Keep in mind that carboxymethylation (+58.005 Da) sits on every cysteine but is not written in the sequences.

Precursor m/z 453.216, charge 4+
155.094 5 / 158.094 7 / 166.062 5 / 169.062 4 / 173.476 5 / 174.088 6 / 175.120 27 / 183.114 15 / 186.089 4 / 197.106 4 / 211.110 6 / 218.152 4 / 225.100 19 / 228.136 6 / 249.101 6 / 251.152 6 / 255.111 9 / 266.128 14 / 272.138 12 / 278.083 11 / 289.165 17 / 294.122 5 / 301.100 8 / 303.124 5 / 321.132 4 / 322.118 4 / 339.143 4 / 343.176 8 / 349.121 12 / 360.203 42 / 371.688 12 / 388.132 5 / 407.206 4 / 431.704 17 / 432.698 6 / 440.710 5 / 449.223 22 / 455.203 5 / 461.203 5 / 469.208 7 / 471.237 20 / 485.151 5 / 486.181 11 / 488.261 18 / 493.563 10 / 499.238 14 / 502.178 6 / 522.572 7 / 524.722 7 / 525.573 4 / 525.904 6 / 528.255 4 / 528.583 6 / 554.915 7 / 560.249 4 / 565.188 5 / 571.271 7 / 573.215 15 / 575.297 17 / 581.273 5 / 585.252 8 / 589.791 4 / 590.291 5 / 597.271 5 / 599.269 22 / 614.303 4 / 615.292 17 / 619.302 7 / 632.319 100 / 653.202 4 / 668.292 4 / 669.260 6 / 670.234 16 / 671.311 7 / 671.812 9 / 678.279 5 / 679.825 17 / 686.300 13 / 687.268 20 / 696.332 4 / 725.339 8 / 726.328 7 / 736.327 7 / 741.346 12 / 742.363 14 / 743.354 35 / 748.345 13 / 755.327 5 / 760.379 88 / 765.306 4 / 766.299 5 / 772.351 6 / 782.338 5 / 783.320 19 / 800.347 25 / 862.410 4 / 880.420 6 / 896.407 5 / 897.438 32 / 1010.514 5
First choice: LNSHM[Dioxidation]NALHQGSQANR [0.80]
Measured neutral mass: 1808.835 Da
Fragment matches:
m/z 632.319: y6
m/z 760.379: y7
m/z 360.203: y3
m/z 743.354: y7-NH3
m/z 897.438: y8
m/z 175.120: y1
m/z 800.347: b7
m/z 449.223: y8²⁺
m/z 471.237: y4-NH3
m/z 225.100: internal-SH
m/z 783.320: b7-NH3
m/z 488.261: y4
m/z 575.297: y5
m/z 289.165: y2
m/z 679.825: y12²⁺
m/z 615.292: y6-NH3
m/z 499.238: y13³⁺
m/z 266.128: internal-HQ
m/z 742.363: y7-H2O
m/z 748.345: y13²⁺
m/z 272.138: y2-NH3
m/z 349.121: internal-M[Dioxidation]NA
m/z 371.688: y7-H2O²⁺
m/z 486.181: internal-HM[Dioxidation]NA
m/z 278.083: internal-M[Dioxidation]N
m/z 671.812: y12-NH3²⁺ isotope
m/z 301.100: internal-HM[Dioxidation]
m/z 343.176: y3-NH3
m/z 158.094: y1-NH3
m/z 671.311: y12-NH3²⁺
m/z 502.178: internal-NSHM[Dioxidation]
m/z 880.420: y8-NH3
m/z 228.136: b2
m/z 251.152: internal-LH
m/z 772.351: a7
m/z 211.110: b2-NH3
m/z 1010.514: y9
m/z 581.273: b10-NH3²⁺
m/z 388.132: internal-SHM[Dioxidation]
m/z 590.291: y11-NH3²⁺ isotope
m/z 440.710: y8-NH3²⁺
m/z 782.338: b7-H2O
m/z 896.407: b8-NH3
m/z 197.106: internal-SH-CO
m/z 321.132: internal-NSH-H2O
m/z 528.255: y14³⁺
m/z 589.791: y11-NH3²⁺
m/z 614.303: y6-H2O
m/z 186.089: internal-NA
m/z 339.143: internal-NSH

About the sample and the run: Organism: Sus scrofa. Digested with trypsin. Measured on Orbitrap Fusion.